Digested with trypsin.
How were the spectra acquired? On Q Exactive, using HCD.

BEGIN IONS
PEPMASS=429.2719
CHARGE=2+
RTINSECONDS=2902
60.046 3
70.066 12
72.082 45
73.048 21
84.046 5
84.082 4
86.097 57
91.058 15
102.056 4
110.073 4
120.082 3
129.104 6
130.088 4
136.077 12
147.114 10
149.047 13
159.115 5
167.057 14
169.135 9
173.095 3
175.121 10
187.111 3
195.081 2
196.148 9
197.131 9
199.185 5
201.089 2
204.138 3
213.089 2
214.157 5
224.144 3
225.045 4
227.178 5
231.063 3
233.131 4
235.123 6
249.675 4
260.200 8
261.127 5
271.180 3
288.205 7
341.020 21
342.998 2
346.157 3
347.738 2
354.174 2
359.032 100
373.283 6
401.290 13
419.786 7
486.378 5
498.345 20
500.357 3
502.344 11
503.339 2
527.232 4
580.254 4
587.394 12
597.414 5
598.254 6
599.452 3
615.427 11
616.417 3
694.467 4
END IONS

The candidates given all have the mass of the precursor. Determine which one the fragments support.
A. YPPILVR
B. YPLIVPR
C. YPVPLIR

The answer is C, YPVPLIR.

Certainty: 99%
Marked peaks: Imm-P = 70.07; Imm-V = 72.08; Imm-L/I = 86.10; Imm-Y = 136.08; y1 = 175.12; a2 = 233.13; y4++ = 249.68; b2 = 261.13; y2-NH3 = 271.18; y2 = 288.21; y6++ = 347.74; y3 = 401.29; y4 = 498.35; y5 = 597.41; y6 = 694.47